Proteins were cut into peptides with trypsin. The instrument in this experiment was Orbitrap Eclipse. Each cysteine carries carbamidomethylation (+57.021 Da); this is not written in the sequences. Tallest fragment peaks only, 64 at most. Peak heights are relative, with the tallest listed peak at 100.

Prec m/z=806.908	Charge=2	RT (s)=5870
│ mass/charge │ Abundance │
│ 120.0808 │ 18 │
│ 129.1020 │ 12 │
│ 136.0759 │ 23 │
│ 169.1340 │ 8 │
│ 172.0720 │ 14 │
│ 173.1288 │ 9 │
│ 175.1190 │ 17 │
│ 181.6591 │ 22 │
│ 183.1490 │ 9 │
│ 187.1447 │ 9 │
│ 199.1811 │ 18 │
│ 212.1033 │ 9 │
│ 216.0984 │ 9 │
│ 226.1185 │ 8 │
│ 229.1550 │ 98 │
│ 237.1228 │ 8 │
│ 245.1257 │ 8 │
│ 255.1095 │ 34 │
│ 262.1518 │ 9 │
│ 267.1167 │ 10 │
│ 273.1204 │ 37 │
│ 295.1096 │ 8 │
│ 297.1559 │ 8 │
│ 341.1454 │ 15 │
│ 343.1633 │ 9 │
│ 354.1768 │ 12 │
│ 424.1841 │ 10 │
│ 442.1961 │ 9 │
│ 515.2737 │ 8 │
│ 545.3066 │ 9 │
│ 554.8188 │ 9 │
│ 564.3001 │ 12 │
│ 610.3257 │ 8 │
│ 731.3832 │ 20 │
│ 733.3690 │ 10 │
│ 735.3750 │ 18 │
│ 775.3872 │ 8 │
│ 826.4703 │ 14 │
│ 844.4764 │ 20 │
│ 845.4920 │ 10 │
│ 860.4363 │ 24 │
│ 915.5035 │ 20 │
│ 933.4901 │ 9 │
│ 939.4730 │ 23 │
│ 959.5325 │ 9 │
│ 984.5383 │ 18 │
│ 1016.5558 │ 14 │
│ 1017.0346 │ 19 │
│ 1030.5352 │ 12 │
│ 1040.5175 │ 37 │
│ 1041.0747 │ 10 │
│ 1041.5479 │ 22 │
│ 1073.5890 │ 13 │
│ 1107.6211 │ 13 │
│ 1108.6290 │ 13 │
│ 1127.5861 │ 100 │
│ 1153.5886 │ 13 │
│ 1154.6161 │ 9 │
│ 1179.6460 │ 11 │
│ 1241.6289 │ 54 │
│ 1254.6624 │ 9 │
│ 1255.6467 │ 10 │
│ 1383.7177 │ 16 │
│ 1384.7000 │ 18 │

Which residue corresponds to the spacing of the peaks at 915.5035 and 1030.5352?
Subtraction gives 115.0317, which matches the residue mass of aspartate (D) (115.0269).

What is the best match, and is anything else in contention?
GNTVNPDALWEQLR 0.99

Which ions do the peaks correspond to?
172.07: b2, 175.12: y1, 245.13: a3, 255.11: b3-H2O, 273.12: b3, 354.18: b4-H2O, 545.31: y4, 564.30: y9²⁺, 731.38: y5, 844.48: y6, 915.50: y7, 1030.54: y8, 1127.59: y9, 1241.63: y10

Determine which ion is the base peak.
Peak at m/z 1127.5861, assigned y9: the last 9 residues (PDALWEQLR), charge 1+.